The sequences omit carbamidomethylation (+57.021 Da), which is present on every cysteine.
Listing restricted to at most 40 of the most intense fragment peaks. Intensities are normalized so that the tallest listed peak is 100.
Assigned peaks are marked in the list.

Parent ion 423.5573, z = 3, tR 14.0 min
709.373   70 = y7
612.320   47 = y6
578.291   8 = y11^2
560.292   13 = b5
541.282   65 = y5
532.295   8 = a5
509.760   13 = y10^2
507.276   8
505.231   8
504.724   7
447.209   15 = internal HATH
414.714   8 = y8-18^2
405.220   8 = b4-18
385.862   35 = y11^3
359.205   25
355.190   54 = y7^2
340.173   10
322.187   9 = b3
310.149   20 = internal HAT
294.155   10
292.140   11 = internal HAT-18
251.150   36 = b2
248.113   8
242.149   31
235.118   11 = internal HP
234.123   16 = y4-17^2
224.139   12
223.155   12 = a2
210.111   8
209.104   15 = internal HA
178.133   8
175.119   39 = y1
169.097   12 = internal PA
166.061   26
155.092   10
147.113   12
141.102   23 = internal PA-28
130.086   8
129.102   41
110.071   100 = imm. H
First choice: LHATHPAGTAHR (very strong)
Modifications: none
Chemical formula: C54H85N21O15
Calculated mass: 1267.6534 Da
Error: -2.6 ppm
Share of listed intensity explained: 74%
Cleavages seen: 7 of 11
From protein: Transmembrane protein 132A (Tmem132a, Q922P8)
Position in protein: 158-169
Residues whose order the peaks leave open: T4-H5, G8-H11

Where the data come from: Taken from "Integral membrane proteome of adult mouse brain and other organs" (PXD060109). Organism(s): Mus musculus. The digestion used trypsin.